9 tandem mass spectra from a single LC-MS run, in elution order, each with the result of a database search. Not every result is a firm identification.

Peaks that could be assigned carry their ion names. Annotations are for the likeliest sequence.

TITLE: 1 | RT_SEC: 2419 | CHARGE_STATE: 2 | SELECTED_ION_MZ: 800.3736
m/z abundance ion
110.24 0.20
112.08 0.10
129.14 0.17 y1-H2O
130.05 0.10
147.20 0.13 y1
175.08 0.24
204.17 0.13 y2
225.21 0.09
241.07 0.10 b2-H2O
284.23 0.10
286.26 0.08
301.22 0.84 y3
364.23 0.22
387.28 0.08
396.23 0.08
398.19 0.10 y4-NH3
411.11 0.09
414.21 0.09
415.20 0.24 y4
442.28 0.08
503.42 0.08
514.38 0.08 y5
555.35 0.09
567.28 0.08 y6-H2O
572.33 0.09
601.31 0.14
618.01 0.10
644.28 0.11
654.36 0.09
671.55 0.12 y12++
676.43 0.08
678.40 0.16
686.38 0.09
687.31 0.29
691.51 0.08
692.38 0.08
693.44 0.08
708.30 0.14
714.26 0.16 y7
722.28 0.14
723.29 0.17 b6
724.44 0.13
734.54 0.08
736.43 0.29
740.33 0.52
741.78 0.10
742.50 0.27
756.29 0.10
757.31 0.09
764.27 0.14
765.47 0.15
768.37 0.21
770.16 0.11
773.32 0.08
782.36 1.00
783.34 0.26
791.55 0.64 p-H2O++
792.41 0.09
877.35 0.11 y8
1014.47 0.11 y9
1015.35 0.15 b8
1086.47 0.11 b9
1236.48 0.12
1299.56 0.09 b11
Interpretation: [Acetyl]-DTAQQHYEAVNPGK [favoured, 70%]

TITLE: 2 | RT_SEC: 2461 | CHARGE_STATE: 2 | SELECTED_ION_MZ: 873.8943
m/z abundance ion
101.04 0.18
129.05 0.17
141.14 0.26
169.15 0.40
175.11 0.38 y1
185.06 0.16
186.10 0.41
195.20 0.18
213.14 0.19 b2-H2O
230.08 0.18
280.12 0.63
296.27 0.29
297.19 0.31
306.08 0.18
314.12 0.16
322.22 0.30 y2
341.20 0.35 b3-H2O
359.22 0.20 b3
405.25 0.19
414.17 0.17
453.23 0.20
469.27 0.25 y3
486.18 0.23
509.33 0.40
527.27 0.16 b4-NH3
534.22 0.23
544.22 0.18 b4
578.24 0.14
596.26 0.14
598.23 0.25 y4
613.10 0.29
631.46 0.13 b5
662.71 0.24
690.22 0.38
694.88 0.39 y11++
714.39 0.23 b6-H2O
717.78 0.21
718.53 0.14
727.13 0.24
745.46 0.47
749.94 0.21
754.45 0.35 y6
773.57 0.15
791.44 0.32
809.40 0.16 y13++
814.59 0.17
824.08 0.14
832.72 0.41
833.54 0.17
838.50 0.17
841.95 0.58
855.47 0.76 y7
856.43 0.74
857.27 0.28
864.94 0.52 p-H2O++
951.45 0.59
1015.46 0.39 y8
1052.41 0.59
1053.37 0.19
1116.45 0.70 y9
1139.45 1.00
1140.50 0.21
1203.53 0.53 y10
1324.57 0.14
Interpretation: ETQK[Carbamidomethyl]STC[Carbamidomethyl]TGVEM[Oxidation]FR [probable, 90%]
PTMs: carbamidomethylation on K4, carbamidomethylation on C7 and oxidation on M12; Elemental formula: C70H115N21O27S2; Monoisotopic mass: 1745.7713 Da; Mass error: +1.6 ppm; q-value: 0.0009

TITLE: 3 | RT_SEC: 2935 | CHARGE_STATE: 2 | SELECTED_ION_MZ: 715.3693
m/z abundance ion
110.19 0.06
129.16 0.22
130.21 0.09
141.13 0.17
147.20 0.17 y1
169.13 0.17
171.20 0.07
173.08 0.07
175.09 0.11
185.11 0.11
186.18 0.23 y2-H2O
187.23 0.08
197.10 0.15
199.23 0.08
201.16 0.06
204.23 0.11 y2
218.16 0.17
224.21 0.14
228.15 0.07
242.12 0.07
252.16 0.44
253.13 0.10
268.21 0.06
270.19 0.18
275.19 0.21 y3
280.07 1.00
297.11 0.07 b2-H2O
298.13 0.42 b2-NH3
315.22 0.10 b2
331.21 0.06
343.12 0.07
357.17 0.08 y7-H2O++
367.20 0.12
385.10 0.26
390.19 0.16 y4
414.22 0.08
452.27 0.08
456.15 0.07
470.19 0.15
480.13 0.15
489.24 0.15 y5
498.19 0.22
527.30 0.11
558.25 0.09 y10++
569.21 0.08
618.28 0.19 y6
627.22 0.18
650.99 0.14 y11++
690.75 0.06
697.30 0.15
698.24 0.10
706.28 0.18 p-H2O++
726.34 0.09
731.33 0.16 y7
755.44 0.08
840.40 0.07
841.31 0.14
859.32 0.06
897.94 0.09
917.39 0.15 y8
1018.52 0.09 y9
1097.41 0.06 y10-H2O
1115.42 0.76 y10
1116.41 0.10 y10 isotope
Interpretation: EK[Carbamidomethyl]PTWLEVDAGK [favoured, 65%]; or [Carbamidomethyl]-EKPTWLEVDAGK [outside chance, 5%]

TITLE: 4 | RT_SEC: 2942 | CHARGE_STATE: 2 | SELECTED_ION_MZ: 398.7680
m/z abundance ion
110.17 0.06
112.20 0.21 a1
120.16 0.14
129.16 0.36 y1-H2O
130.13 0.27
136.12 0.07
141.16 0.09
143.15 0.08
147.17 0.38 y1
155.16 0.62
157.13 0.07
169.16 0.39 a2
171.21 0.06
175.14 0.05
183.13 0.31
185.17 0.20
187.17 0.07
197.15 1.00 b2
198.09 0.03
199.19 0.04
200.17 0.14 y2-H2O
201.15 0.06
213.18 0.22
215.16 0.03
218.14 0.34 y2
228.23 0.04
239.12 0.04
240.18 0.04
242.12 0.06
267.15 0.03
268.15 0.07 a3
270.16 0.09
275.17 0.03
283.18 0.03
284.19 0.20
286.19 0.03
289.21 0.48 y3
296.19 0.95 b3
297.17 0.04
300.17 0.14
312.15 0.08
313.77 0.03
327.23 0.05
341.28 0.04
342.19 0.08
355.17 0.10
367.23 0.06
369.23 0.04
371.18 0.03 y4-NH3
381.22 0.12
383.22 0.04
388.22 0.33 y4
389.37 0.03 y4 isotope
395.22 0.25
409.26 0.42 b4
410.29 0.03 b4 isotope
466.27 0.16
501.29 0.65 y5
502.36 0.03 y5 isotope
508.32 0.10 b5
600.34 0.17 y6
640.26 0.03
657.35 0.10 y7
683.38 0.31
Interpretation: [Delta:H(2)C(2)]-IGVLVAAK [probable, 85%]
PTMs: an acetaldehyde adduct on the N-terminus; Monoisotopic mass: 795.5218 Da; Mass error: -0.5 ppm; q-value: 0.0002

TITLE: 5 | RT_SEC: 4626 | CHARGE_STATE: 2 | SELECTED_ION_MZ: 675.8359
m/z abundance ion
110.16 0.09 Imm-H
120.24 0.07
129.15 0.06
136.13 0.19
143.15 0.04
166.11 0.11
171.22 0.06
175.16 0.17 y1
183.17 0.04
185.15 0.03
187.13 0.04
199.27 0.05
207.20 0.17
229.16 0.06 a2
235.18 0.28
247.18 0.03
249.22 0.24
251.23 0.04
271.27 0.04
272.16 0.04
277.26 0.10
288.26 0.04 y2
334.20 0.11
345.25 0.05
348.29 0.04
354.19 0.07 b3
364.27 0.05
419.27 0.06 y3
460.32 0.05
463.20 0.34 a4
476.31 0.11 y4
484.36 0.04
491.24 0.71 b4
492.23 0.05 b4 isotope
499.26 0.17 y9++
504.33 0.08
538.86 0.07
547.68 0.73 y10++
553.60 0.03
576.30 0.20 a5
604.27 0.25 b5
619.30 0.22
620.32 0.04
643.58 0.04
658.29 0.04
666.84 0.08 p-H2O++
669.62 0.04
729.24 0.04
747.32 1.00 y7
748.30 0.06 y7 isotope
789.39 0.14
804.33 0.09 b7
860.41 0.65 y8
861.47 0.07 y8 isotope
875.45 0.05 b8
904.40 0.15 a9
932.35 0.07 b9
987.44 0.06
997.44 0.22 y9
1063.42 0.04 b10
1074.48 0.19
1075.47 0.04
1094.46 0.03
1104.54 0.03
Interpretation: C[Pyro-carbamidomethyl]LPHLAEAGMLR [favoured, 70%]

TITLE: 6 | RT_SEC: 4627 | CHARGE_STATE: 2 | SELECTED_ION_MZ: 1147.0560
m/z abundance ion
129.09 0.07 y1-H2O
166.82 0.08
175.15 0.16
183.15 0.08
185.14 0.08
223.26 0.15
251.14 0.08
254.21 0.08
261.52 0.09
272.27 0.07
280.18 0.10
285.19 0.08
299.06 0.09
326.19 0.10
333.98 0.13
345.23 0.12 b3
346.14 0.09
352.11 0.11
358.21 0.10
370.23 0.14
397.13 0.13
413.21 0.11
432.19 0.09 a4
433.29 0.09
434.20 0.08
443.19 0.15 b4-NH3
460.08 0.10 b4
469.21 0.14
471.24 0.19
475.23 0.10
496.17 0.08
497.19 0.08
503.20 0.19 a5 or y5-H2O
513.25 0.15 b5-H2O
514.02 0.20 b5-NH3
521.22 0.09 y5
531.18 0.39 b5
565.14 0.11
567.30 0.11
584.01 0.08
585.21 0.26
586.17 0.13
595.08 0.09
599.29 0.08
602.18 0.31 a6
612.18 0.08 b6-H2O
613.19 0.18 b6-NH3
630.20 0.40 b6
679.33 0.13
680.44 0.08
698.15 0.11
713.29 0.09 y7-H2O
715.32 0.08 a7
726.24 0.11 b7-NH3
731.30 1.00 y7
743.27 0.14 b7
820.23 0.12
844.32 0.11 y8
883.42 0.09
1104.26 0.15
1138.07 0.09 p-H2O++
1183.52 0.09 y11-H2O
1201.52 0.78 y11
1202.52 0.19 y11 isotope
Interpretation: C[Carbamidomethyl]PSN[Deamidated]AVIYADPPYIPLSDTAK [favoured, 80%]

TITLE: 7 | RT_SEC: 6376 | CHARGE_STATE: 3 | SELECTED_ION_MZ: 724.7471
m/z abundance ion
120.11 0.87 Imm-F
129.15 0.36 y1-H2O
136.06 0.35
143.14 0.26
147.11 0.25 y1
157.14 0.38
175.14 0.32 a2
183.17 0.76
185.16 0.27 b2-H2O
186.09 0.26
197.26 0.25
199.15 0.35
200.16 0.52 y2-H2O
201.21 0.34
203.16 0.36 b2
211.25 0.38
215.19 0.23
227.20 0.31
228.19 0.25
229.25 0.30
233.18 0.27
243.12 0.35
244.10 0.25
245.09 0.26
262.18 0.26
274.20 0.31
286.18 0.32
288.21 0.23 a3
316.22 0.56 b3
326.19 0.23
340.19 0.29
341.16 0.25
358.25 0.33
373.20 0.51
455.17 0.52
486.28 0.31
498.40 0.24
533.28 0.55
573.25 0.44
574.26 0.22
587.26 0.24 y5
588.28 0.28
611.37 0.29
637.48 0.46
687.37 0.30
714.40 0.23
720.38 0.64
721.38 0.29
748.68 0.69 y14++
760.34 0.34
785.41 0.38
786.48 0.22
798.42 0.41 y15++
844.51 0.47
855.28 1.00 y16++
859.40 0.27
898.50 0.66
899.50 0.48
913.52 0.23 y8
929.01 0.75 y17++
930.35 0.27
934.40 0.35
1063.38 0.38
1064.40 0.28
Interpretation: SDLFNVNAGIVKNLVQQIAK isolated at M+1 [favoured, 80%]

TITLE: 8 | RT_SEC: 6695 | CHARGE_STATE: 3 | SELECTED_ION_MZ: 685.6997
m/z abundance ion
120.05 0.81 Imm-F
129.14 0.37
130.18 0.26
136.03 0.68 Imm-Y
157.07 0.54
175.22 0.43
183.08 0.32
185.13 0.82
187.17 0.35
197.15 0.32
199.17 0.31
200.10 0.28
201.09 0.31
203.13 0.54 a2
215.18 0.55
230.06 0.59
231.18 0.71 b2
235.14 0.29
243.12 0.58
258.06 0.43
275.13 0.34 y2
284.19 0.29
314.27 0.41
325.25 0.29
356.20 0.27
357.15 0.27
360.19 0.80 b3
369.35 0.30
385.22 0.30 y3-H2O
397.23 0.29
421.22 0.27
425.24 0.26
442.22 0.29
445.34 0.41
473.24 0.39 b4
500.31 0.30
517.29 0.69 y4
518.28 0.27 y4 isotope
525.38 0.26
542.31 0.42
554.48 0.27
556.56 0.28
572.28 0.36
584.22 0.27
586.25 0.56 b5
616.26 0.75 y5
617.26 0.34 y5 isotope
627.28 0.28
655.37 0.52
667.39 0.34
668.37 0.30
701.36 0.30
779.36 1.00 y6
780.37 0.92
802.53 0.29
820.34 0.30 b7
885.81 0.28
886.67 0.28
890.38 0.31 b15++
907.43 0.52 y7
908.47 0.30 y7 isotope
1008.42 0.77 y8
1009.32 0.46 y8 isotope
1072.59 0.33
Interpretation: TEEILFSLITQYVNQQK isolated at M+1 [secure, 99%]
PTMs: none; Elemental formula: C93H148N22O30; Monoisotopic mass: 2053.0732 Da; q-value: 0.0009

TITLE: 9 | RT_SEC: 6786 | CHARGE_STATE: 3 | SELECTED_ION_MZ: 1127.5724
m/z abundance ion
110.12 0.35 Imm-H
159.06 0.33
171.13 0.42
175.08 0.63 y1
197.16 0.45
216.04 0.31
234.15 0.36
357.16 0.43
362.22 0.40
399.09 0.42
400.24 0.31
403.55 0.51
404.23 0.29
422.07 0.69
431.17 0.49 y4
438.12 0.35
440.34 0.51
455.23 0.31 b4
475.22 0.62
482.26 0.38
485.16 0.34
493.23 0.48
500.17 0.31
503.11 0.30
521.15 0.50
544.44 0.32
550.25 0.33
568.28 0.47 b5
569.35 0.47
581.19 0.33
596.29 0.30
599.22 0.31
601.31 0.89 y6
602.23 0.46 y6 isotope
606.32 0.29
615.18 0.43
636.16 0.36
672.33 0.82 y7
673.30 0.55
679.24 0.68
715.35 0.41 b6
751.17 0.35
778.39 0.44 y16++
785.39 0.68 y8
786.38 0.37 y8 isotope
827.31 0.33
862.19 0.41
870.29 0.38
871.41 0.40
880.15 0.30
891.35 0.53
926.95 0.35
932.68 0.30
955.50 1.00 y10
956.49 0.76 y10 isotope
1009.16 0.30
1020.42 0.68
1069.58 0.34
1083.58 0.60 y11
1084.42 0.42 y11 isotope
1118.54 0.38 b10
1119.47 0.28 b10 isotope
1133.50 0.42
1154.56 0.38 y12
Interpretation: FIHGLFFAGQIN[Deamidated]GTTGYEEAAAQGLLAGLNAAR isolated at M+1 [probable, 85%]
PTMs: deamidation on N12; Elemental formula: C153H231N41O46; Monoisotopic mass: 3378.6997 Da

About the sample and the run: Sample origin: Salmonella phage SPN3US. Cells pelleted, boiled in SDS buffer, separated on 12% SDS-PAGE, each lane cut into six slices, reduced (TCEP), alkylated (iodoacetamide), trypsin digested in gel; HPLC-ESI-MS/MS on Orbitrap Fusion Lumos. Conditions of this sample: material: cells; medium: M9CA medium with glucose. The proteins had been digested by trypsin. MS instrument: Orbitrap Fusion Lumos. Low-resolution MS/MS; allow 0.5 m/z on fragment masses.